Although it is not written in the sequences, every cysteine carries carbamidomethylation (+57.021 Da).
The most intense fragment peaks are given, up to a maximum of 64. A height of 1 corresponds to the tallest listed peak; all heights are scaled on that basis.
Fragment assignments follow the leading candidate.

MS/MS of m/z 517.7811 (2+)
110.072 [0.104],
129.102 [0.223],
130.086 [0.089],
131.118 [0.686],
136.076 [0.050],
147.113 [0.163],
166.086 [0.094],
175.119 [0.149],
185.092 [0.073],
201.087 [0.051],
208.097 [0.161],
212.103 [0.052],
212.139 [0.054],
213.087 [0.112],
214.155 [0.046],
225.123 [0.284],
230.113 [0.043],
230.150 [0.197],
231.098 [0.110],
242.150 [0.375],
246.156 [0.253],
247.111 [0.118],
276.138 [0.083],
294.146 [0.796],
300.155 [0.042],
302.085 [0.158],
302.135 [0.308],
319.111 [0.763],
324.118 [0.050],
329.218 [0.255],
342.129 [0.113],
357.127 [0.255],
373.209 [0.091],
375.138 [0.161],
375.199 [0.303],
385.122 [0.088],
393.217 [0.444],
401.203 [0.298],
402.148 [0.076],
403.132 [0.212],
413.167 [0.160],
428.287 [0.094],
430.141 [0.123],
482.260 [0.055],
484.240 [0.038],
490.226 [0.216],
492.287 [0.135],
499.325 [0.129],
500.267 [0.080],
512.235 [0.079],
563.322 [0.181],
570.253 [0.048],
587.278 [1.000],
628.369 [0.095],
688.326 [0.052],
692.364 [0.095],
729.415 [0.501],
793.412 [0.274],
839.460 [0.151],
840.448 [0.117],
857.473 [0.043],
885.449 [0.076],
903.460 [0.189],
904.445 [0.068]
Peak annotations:
294.146	y2+
729.415	y7-CH4SO+
393.217	y3+
242.150	b2+
302.135	internal TEA
401.203	internal TEAV
225.123	b2-NH3+
793.412	y7+
329.218	y3-CH4SO+
129.102	y1-H2O+
230.150	y2-CH4SO+
903.460	y8-H2O+
563.322	y5+
147.113	y1+
492.287	y4+
499.325	y5-CH4SO+
692.364	y6+
628.369	y6-CH4SO+
428.287	y4-CH4SO+
130.086	y1-NH3+
276.138	y2-H2O+
904.445	y8-NH3+
214.155	a2+
857.473	y8-CH4SO+
300.155	internal EAV
First choice: IQTEAVVM[+15.9949]K (99%)
Modified residues: oxidation on M8
Calculated mass: 1033.5478 Da
Matched intensity: 45%
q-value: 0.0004
Measured neutral mass: 1033.548 Da
Order not fixed by the main ion series: I1-Q2

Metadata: Organisms in this study: Spodoptera frugiperda and Trichoplusia ni. The protein sample was treated with trypsin for digestion. Charge deconvolution was applied to those fragments whose charge was readable.